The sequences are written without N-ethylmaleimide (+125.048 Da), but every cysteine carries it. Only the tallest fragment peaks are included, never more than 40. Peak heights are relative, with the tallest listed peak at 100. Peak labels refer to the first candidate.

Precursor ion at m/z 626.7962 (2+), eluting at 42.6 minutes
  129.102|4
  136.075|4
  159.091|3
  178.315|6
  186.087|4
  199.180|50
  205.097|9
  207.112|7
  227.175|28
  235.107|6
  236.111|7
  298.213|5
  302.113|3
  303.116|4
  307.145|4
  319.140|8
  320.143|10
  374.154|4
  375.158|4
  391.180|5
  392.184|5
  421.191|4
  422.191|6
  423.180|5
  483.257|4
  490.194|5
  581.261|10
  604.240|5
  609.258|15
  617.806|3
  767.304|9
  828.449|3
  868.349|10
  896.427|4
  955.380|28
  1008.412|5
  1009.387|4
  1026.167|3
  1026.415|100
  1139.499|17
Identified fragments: 1026.42 = y8, 199.18 = a2, 227.18 = b2, 955.38 = y7, 1139.50 = y9, 868.35 = y6, 767.30 = y5, 298.21 = b3, 1008.41 = y8-H2O, 604.24 = y4, 490.19 = y3, 136.08 = immonium Y, 129.10 = y1-H2O, 1009.39 = y8-NH3
Likeliest peptide: ILASTYNCDK
Conf.: confident, 99%
Mass error: -2.1 ppm
Explained intensity: 65%
Bond coverage: 7 of 9
Residues whose order the peaks leave open: C8-K10

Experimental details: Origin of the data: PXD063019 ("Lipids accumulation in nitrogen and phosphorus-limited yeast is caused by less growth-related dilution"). The study's record names Yarrowia lipolytica and Rhodotorula toruloides. The proteins underwent trypsin digestion. Peptides were fragmented with HCD.